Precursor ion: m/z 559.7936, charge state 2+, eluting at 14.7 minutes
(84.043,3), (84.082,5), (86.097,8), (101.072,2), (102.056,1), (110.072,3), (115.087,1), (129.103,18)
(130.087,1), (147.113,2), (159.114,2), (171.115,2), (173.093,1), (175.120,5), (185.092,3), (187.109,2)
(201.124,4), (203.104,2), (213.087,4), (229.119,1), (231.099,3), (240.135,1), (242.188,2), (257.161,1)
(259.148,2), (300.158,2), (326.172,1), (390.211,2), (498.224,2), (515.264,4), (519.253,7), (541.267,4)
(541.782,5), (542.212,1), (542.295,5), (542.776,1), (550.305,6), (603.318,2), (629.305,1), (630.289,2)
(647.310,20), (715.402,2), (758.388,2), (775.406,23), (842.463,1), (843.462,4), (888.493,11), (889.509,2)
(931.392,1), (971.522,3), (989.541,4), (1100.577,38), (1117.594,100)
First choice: ETIKQENTR, probability 99%
PTMs: none
Share of listed intensity explained: 33%
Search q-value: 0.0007
From protein: Kinetochore protein NDC80 homolog (NDC80, O14777)
Location: 343-351
Organism: Homo sapiens
Order not shown by the fragments: N7-T8
Peak identities: 84.043 = imm E-H2O | 84.082 = imm K-NH3 | 86.097 = imm L/I | 101.072 = imm Q | 102.056 = a1 | 175.120 = y1 | 203.104 = a2 | 213.087 = b2-H2O | 231.099 = b2 | 326.172 = b3-H2O | 390.211 = y3 | 519.253 = y4 | 629.305 = y5-H2O | 630.289 = y5-NH3 | 647.310 = y5 | 758.388 = y6-NH3 | 775.406 = y6 | 888.493 = y7 | 971.522 = y8-H2O | 989.541 = y8

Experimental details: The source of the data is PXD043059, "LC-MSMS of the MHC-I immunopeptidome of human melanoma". Species: Homo sapiens. Experimental condition: extract: MHC class I immunoprecipitated peptides. Take into account that no protease digestion was applied to these peptides. Spectra were acquired on orbitrap.